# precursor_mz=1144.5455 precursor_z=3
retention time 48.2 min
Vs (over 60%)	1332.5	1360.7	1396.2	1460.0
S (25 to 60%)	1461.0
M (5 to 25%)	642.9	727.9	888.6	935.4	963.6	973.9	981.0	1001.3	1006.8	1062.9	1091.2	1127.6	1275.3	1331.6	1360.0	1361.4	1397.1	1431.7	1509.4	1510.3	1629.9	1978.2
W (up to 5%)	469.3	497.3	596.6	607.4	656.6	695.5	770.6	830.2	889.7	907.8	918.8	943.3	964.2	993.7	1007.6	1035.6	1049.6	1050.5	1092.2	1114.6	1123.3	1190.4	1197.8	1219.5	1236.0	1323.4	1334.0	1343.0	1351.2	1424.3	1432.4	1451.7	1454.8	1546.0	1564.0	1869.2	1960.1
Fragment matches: no assignments
Putative IDs: no confident match
Observed mass: 3430.615 Da

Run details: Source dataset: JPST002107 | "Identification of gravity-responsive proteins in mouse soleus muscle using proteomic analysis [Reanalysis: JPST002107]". The sample was prepared from Mus musculus. Recorded for this sample: strain: C57BL/6J; material: soleus muscle; treatment: hypergravity. The proteins had been digested by trypsin. The spectra were recorded on LTQ Orbitrap Elite. Expect fragment mass errors of up to 0.5 m/z.